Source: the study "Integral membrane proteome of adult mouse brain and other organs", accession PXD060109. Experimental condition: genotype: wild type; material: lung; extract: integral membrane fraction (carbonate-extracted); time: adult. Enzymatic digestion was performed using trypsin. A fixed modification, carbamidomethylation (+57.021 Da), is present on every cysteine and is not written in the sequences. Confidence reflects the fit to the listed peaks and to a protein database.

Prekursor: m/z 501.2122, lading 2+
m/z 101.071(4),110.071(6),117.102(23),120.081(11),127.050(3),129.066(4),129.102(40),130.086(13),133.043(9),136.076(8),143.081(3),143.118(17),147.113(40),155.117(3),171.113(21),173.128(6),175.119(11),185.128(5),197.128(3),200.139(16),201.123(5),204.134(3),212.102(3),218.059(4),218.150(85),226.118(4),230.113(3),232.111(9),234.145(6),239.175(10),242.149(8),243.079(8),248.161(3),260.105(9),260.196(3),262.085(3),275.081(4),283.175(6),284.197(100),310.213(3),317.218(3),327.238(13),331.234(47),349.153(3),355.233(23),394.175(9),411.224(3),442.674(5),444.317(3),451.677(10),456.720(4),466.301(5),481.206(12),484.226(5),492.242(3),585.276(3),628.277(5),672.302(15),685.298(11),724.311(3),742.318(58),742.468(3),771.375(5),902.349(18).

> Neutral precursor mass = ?
M = (m/z − 1.00728) × 2 = 1000.410 Da.

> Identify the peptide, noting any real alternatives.
1) VCGGFSCSK: 99%

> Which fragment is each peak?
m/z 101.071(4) ?,110.071(6) ?,117.102(23) ?,120.081(11) F immonium,127.050(3) ?,129.066(4) ?,129.102(40) y1-H2O,130.086(13) y1-NH3,133.043(9) C(cam) immonium,136.076(8) ?,143.081(3) ?,143.118(17) ?,147.113(40) y1,155.117(3) ?,171.113(21) ?,173.128(6) ?,175.119(11) ?,185.128(5) ?,197.128(3) ?,200.139(16) ?,201.123(5) ?,204.134(3) ?,212.102(3) ?,218.059(4) ?,218.150(85) ?,226.118(4) ?,230.113(3) ?,232.111(9) a2,234.145(6) y2,239.175(10) ?,242.149(8) ?,243.079(8) ?,248.161(3) ?,260.105(9) b2,260.196(3) ?,262.085(3) ?,275.081(4) int. CGG,283.175(6) ?,284.197(100) ?,310.213(3) ?,317.218(3) ?,327.238(13) ?,331.234(47) ?,349.153(3) ?,355.233(23) ?,394.175(9) y3,411.224(3) ?,442.674(5) y8-H2O²⁺,444.317(3) ?,451.677(10) y8²⁺,456.720(4) ?,466.301(5) ?,481.206(12) y4,484.226(5) ?,492.242(3) ?,585.276(3) ?,628.277(5) y5,672.302(15) ?,685.298(11) y6,724.311(3) y7-H2O,742.318(58) y7,742.468(3) ?,771.375(5) ?,902.349(18) y8.

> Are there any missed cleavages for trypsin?
Missed sites: 0.